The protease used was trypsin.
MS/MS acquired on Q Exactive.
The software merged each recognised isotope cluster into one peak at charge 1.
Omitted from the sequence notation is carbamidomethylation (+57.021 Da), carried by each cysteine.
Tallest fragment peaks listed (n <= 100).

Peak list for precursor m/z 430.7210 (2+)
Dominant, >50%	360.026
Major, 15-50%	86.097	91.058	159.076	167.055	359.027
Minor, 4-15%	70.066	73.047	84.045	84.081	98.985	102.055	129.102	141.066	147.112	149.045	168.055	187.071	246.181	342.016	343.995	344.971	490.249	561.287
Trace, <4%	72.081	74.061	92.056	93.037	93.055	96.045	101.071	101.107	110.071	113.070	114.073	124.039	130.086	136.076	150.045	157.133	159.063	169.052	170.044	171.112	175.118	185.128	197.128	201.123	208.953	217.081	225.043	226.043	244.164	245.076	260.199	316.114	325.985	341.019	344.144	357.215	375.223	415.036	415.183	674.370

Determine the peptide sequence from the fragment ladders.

Precursor m/z 430.7210, charge 2+, neutral mass 859.427 Da.

Stepping through the y ions from the C-terminus, beginning from water plus a proton (19.018):
y1 147.112: +128.094 = K
y2 246.181: +99.069 = V
y3 375.223: +129.042 = E
y4 490.249: +115.026 = D
y5 561.287: +71.038 = A
Last y ion to whole peptide (MH+): 299.15 = a gap, perhaps L/I + W

Reading, N- to C-terminus: {299.15}ADEVK (unresolved stretches are given as masses).

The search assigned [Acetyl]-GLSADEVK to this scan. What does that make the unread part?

Gap 299.15 -> [Acetyl]-GLS (299.148)
Peptide mass: 859.429 Da (calculated).

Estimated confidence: high, 90%
Other contenders: [Acetyl]-GSLADEVK (very low, 5%)
Peak assignments (best match): 86.097 immonium L/I; 147.112 y1; 246.181 y2; 561.287 y5; 129.102 y1-H2O; 84.081 immonium K-NH3; 490.249 y4; 102.055 immonium E; 84.045 immonium E-H2O; 130.086 y1-NH3; 72.081 immonium V; 185.128 a2; 375.223 y3; 357.215 y3-H2O; 101.107 immonium K